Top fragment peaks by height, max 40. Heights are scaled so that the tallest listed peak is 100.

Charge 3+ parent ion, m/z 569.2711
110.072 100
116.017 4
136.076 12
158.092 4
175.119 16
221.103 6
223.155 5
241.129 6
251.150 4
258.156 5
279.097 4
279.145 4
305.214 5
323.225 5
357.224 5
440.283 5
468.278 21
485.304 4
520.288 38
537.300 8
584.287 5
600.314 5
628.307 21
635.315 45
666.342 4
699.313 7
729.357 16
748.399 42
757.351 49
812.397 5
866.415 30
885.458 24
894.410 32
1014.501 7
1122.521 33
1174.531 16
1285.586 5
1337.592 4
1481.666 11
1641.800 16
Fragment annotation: y1 (175.12); y4 (584.29); y5 (699.31); y6 (812.40); b1 (468.28); b2 (628.31); b3 (757.35); b4 (894.41); b6 (1122.52); b7 (1285.59); y1-NH3 (158.09); y2-CH4SO (258.16); y3-CH4SO (357.22); y4-CH4SO (520.29); y5-CH4SO (635.32); y6-CH4SO (748.40); y7-CH4SO (885.46); y8-CH4SO (1014.50); y9-CH4SO (1174.53); a1 (440.28); a2 (600.31); a3 (729.36); a4 (866.42); HL-CO internal (223.16); HL internal (251.15); DY internal (279.10); imm H (110.07); imm Y (136.08); cleaved tag (305.21)
Proposed peptide: [TMTpro]-YC[Carbamidomethyl]EHLDYVM[Oxidation]R
Chance of being right: 99%
Modifications: a TMTpro tag on the N-terminus, carbamidomethylation on C2 and oxidation on M9
Formula: C68[13C]7H113N17[15N]2O22S2
Intensity explained: 89%
Cleavages seen: 8 of 9
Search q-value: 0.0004
Order not shown by the fragments: V8-M9

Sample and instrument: In terms of species, the sample is from Python bivittatus. Sample conditions: material: heart ventricle tissue; mixed: pooled feeding timepoints (TMT multiplex). The protease here was trypsin. Mass spectrometer: Q Exactive HF-X. Charge deconvolution was applied to those fragments whose charge was readable.